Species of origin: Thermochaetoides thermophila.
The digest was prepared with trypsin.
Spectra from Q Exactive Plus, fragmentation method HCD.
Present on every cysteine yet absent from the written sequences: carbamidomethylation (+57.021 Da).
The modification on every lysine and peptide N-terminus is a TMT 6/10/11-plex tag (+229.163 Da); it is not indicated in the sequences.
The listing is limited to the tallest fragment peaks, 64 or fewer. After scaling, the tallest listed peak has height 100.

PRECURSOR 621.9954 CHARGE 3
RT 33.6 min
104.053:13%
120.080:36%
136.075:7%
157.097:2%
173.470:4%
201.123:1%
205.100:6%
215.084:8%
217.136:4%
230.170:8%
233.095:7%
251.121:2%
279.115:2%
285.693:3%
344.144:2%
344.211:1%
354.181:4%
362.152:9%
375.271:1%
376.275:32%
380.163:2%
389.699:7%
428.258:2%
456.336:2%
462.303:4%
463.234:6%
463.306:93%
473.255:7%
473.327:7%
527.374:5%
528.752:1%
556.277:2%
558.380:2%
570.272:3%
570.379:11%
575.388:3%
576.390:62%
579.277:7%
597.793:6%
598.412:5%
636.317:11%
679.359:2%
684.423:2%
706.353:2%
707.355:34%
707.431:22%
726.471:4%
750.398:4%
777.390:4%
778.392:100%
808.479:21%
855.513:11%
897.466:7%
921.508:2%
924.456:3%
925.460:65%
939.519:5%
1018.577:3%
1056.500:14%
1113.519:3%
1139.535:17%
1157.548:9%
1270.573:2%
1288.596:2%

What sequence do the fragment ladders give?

The precursor appears at m/z 621.9954 with charge 3+; its neutral mass is 1862.964 Da.

y ladder, starting at 19.018 for water plus a proton, read from the C-terminus:
y1 376.275: +357.257 = K(+229.16)
y2 463.306: +87.031 = S
y3 576.390: +113.084 = L/I
y4 707.431: +131.041 = M
y5 808.479: +101.048 = T
y6 939.519: +131.040 = M
Difference between MH+ and the last y ion: 924.45 = an unassigned stretch

b ladder from the N-terminus, baseline proton = 1.007:
b1 344.211: +343.204 = N with the terminal +229.16
b2 473.255: +129.044 = E
b3 636.317: +163.062 = Y
b4 707.355: +71.038 = A
b5 778.392: +71.037 = A
b6 925.460: +147.068 = F
b7 1056.500: +131.040 = M
b8 1157.548: +101.048 = T
b9 1288.596: +131.048 = M
End of the b ladder to MH+ - H2O: 557.37 = an unassigned stretch

The peptide that matches is NEYAAFMTMISK, with a calculated mass of 1862.968 Da. Caveat: nothing in these steps tells L from I.

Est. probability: 0.99
Peak labels:
mz,ion
778.39,b5+
463.31,y2+
925.46,b6+
576.39,y3+
120.08,immonium F
707.36,b4+
376.28,y1+
707.43,y4+
808.48,y5+
1139.54,b8-H2O+
1056.50,b7+
104.05,immonium M
636.32,b3+
1157.55,b8+
362.15,int FMT-H2O
230.17,whole tag
215.08,int MT-H2O
897.47,a6+
233.10,int MT
473.26,b2+
136.08,immonium Y
205.10,int MT-CO
939.52,y6+
750.40,a5+
921.51,y6-H2O+
1288.60,b9+
679.36,a4+
380.16,int FMT
1270.57,b9-H2O+
558.38,y3-H2O+
279.12,int FM
251.12,int FM-CO
201.12,int IS
344.21,b1+
Probably co-isolated: IIAAQEYLLDDLSQNPPK, 4+, precursor 622.35. Ions: b2+ 456.34, y2+ 473.33, b3+ 527.37, y3+ 570.38, b4+ 598.41, y4+ 684.42, b5+ 726.47, b6+ 855.51, b7+ 1018.58